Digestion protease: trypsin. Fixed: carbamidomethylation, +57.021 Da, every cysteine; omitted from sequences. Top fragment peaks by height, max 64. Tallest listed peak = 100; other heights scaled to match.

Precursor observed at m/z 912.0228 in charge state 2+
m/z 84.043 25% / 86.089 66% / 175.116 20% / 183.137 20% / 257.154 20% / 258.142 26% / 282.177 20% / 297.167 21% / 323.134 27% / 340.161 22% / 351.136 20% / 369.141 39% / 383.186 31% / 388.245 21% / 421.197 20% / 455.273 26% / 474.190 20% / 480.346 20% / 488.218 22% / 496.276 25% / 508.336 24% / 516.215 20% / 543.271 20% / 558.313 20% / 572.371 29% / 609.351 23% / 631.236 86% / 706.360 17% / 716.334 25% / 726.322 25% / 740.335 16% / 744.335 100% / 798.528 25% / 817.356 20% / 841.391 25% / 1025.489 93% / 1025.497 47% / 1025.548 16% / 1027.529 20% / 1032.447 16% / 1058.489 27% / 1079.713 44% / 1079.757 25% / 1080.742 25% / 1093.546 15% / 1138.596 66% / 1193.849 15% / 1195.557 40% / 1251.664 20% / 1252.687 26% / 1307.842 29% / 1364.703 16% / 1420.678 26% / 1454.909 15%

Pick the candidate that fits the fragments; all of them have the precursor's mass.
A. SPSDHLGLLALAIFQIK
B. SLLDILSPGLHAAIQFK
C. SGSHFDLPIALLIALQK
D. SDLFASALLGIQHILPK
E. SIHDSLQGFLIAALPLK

(C)
b and y ions that find a matching peak: 0 for A, 1 for B, 12 for C, 0 for D and 0 for E.

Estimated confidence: confident
Peak assignments: 572.371 is y_5, 1079.713 is y_10, 1307.842 is y_12, 1454.909 is y_13, 516.215 is b_5, 631.236 is b_6, 744.335 is b_7, 841.391 is b_8, 421.197 is b_8^2+, 1025.497 is b_10, 1138.596 is b_11, 1251.664 is b_12, 258.142 is y_2-NH3, 351.136 is b_4-H2O, 726.322 is b_7-H2O, 716.334 is a_7, 84.043 is imm. Q-NH3